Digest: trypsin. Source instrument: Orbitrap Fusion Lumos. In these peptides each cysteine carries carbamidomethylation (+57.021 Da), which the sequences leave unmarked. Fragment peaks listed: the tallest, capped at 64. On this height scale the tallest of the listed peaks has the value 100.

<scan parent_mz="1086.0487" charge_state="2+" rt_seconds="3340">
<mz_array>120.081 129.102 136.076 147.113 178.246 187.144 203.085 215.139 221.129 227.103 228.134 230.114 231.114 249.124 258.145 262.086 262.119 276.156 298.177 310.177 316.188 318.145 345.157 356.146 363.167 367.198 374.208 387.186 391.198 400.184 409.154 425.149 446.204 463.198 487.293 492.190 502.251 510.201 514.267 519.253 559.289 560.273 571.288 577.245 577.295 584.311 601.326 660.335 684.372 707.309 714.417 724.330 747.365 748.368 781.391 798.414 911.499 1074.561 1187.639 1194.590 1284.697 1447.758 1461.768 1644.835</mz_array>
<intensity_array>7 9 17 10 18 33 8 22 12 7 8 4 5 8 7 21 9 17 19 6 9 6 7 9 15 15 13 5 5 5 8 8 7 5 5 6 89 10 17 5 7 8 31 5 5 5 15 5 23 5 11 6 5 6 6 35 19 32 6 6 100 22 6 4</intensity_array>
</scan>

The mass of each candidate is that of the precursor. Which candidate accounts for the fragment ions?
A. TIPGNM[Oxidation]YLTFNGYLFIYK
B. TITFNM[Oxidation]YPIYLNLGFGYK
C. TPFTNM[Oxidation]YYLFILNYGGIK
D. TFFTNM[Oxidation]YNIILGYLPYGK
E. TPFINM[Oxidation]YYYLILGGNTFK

B = TITFNM[Oxidation]YPIYLNLGFGYK. The counts of b and y ions that match are 3 for A, 16 for B, 1 for C, 3 for D and 1 for E.

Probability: 0.99
Interpreted peaks:
immonium F 120.081
y1-H2O 129.102
immonium Y 136.076
y1 147.113
a2 187.144
b2 215.139
internal TF-CO 221.129
internal LN 228.134
internal TF-H2O 231.114
internal TF 249.124
internal NM[Oxidation] 262.086
internal FN 262.119
b3-H2O 298.177
y2 310.177
b3 316.188
internal TFN-H2O 345.157
internal TFN 363.167
y3 367.198
internal YPI 374.208
internal YLN 391.198
internal FNM[Oxidation] 409.154
internal NM[Oxidation]Y 425.149
internal PIYL 487.293
internal TFNM[Oxidation] 510.201
y4 514.267
b5-H2O 559.289
b5-NH3 560.273
y5 571.288
b5 577.295
b6-CH4SO 660.335
y6 684.372
b6-NH3 707.309
internal PIYLNL 714.417
b6 724.330
y7-NH3 781.391
y7 798.414
y8 911.499
y9 1074.561
y10 1187.639
y11 1284.697
y12 1447.758
y14-CH4SO 1644.835